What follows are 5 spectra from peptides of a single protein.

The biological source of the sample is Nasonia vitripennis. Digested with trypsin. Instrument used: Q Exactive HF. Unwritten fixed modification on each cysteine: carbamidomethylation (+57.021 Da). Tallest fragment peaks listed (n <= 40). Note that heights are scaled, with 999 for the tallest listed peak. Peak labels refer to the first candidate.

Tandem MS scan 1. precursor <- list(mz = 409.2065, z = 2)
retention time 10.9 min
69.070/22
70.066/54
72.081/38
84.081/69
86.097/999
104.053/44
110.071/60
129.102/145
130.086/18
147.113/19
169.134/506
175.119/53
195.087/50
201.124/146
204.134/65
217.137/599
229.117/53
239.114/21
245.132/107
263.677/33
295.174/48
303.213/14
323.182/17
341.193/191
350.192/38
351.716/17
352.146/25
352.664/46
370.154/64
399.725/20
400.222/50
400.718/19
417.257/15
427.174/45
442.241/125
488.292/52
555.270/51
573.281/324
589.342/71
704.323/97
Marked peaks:
y1 147.113
y2 204.134
y3 341.193
y4 442.241
y5 573.281
y6 704.323
y6²⁺ 352.664
b2 245.132
y1-H2O 129.102
y1-NH3 130.086
y3-H2O 323.182
y5-H2O 555.270
a2 217.137
HG internal 195.087
TH internal 239.114
MTH-H2O internal 352.146
MTH internal 370.154
MTHG internal 427.174
imm(K-NH3) 84.081
imm(L/I) 86.097
imm(M) 104.053
imm(H) 110.071
Possible peptides:
  IMMTHGK (0.99)

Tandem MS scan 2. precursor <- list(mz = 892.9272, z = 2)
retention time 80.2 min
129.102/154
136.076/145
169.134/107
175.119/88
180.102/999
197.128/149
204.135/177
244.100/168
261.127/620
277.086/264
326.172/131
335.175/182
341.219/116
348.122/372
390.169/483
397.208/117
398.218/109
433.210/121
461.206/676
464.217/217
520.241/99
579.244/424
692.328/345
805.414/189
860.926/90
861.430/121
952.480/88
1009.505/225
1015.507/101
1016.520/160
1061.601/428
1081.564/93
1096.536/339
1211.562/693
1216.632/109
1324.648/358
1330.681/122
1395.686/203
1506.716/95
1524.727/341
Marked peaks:
y2 204.135
y3 335.175
y4 464.217
y5 579.244
y6 692.328
y7 805.414
y8 952.480
y9 1009.505
y10 1096.536
y11 1211.562
y12 1324.648
y13 1395.686
y14 1524.727
b2 261.127
b3 390.169
b4 461.206
y1-H2O 129.102
y14-H2O 1506.716
b2-CH4SO 197.128
b3-CH4SO 326.172
b4-CH4SO 397.208
a4 433.210
precursor-CH4SO²⁺ 860.926
M(ox)E internal 277.086
M(ox)EA internal 348.122
precursor-CH4SO²⁺ iso1 861.430
Possible peptides:
  IM(ox)EAIDSGFIIDEMGK (0.99)

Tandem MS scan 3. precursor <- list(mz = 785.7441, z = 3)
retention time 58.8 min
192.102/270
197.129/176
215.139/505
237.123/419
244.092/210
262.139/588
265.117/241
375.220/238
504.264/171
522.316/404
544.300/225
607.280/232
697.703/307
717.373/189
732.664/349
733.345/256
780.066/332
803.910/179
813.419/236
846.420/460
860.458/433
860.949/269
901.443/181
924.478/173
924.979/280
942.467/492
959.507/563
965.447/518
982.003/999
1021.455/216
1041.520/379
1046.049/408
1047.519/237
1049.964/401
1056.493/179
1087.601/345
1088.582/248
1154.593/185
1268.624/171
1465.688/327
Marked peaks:
y2 262.139
y3 375.220
y4 504.264
y6 717.373
y7 846.420
y8 959.507
y9 1087.601
y9²⁺ 544.300
y14²⁺ 803.910
y15²⁺ 860.458
y16²⁺ 924.979
y17²⁺ 982.003
y18²⁺ 1046.049
y18³⁺ 697.703
b2 265.117
b11 1268.624
y8-NH3 942.467
a2 237.123
precursor-NH3³⁺ 780.066
NE internal 244.092
Possible peptides:
  YTKNELEFSGVKIENVEIDK (0.99)

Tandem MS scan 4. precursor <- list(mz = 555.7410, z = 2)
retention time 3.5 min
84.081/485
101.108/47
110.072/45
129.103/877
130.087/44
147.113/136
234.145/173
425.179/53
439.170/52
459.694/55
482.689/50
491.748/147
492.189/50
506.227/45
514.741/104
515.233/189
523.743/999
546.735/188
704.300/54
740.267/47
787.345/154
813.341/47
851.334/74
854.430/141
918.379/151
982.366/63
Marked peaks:
y1 147.113
y2 234.145
y6 704.300
y7 851.334
y8 982.366
b6 740.267
b7²⁺ 439.170
b8²⁺ 482.689
y1-H2O 129.103
y1-NH3 130.087
y8-CH4SO 918.379
a1 101.108
precursor-CH4SO²⁺ 523.743
precursor-H2O²⁺ 546.735
imm(K-NH3) 84.081
imm(H) 110.072
Possible peptides:
  KMM(ox)DAM(ox)HSK (0.95)

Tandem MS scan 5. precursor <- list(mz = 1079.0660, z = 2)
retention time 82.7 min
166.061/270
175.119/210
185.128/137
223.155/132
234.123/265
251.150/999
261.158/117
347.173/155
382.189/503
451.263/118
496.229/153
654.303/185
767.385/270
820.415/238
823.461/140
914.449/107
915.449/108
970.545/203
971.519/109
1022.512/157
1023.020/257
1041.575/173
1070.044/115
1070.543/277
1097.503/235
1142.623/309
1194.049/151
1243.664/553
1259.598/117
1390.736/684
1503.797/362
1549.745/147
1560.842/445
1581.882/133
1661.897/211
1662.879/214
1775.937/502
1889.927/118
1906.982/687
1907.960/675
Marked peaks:
y1 175.119
y3 451.263
y7 823.461
y8 970.545
y9 1041.575
y10 1142.623
y11 1243.664
y12 1390.736
y13 1503.797
y14 1560.842
y15 1661.897
y16 1775.937
y17 1906.982
y18²⁺ 1022.512
b2 251.150
b3 382.189
b4 496.229
b6 654.303
b7 767.385
b8 914.449
y17-NH3 1889.927
a2 223.155
precursor-H2O²⁺ 1070.044
precursor-NH3²⁺ 1070.543
LF internal 261.158
b8 iso1 915.449
y18²⁺ iso1 1023.020
Possible peptides:
  IHMNTGLFTTAFTTAVLYR (0.99)

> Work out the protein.
Uncharacterized protein (A0A7M7TCF4).

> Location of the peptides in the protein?
IHMNTGLFTTAFTTAVLYR (141-159), IMMTHGK (190-196), IMEAIDSGFIIDEMGK (354-369), YTKNELEFSGVKIENVEIDK (459-478), KMMDAMHSK (599-607).

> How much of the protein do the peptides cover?
That is 71 of 782 residues, so 9%.